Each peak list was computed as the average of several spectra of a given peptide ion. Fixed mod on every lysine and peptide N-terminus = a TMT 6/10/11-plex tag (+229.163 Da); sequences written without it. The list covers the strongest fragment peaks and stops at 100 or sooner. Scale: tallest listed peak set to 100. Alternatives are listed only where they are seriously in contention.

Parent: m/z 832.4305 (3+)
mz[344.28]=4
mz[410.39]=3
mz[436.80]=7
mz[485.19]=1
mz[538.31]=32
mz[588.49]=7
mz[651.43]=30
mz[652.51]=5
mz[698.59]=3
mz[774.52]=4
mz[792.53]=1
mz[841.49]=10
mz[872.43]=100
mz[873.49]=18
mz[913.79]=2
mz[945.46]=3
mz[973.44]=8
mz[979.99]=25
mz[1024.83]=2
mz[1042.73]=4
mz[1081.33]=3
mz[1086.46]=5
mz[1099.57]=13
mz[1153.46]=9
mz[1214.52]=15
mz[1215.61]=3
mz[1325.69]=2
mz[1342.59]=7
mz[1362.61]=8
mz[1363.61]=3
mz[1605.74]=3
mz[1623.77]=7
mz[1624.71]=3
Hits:
- NPFGQVPALQDGDLYLFESR [90%]
Mods: only the fixed ones
Elemental formula: C111[13C]4H172N27[15N]O34
Theoretical neutral mass: 2494.2695 Da
Matched intensity: 87%
Backbone bonds with an ion: 10 of 19
Protein: Glutathione S-transferase 1 (GST1, P12653)
Order not shown by the fragments: P2-F3, G4-V6, P7-L9, D13-L14, F17-R20
Peak annotations: {"538.31": "y(4)", "651.43": "y(5)", "1042.73": "y(8)", "1099.57": "y(9)", "1214.52": "y(10)", "1342.59": "y(11)", "1623.77": "y(14)", "344.28": "b(1)", "588.49": "b(3)", "872.43": "b(6)", "436.80": "b(6)(2+)", "1153.46": "b(9)", "841.49": "b(14)(2+)", "979.99": "b(16)(2+)", "1605.74": "y(14)-H2O", "945.46": "y(17)-H2O(2+)", "652.51": "y(5) iso1", "873.49": "b(6) iso1", "1215.61": "y(10) iso1", "1624.71": "y(14) iso1"}

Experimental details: Source species: Zea mays. The spectra were recorded with CID fragmentation. Expect fragment mass errors of up to 0.5 m/z.